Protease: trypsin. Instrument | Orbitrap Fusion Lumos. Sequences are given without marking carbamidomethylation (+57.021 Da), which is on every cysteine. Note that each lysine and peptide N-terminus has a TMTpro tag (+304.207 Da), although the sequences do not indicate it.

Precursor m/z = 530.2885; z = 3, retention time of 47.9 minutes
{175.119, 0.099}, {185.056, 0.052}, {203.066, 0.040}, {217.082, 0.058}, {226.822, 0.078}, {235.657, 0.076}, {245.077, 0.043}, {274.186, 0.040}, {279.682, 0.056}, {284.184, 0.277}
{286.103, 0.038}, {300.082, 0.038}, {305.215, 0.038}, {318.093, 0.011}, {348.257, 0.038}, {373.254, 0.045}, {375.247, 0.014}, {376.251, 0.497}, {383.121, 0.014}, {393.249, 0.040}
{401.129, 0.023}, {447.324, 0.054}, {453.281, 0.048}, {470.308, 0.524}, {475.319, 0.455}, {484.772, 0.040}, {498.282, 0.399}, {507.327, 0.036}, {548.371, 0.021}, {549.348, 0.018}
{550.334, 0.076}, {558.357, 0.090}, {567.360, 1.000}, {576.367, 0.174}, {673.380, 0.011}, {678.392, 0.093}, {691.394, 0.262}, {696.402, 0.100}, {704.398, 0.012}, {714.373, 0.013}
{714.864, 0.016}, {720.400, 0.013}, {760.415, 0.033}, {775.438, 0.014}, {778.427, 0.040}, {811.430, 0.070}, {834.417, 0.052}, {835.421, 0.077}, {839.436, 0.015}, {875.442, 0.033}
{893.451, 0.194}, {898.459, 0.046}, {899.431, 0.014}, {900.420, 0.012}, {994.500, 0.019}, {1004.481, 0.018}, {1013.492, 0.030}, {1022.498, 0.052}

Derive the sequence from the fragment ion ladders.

In neutral form, the 3+ precursor at m/z 530.2885 has a mass of 1587.844 Da.

y ions in order from the C-terminus, measured from water plus a proton (19.018):
y1 175.119: +156.101 = R
y2 274.186: +99.067 = V
y3 373.254: +99.068 = V
y4 470.308: +97.054 = P
y5 567.360: +97.052 = P
y6 696.402: +129.042 = E
y7 811.430: +115.028 = D
y8 898.459: +87.029 = S
y9 1013.492: +115.033 = D
Whole peptide (MH+) minus the last y ion: 575.36 = an open gap

With a proton (1.007) as the starting point, the b ladder from the N-terminus reads:
b1 376.251: +375.244 = A with the terminal +304.21
b2 475.319: +99.068 = V
b3 576.367: +101.048 = T
b4 691.394: +115.027 = D
b5 778.427: +87.033 = S
b6 893.451: +115.024 = D
b7 1022.498: +129.047 = E

Result: AVTDSDEPPVVR, 1587.843 Da (calculated).

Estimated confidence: 0.99
Peaks accounted for:
- y5+, 567.360
- y4+, 470.308
- b1+, 376.251
- b2+, 475.319
- y5++, 284.184
- b4+, 691.394
- b6+, 893.451
- b3+, 576.367
- y6+, 696.402
- y1+, 175.119
- y6-H2O+, 678.392
- b3-H2O+, 558.357
- y4++, 235.657
- y5-NH3+, 550.334
- y7+, 811.430
- internal TD, 217.082
- a2+, 447.324
- internal DS-H2O, 185.056
- b7+, 1022.498
- y4-NH3+, 453.281
- y8+, 898.459
- y3+, 373.254
- internal DE, 245.077
- y2+, 274.186
- internal PPVV, 393.249
- b5+, 778.427
- internal DS, 203.066
- a1+, 348.257
- internal DSD-H2O, 300.082
- whole tag, 305.215
- b5-H2O+, 760.415
- b6-H2O+, 875.442
- y9+, 1013.492
- a3+, 548.371
- a7+, 994.500
- b7-H2O+, 1004.481
- b4-H2O+, 673.380
- internal DSD, 318.093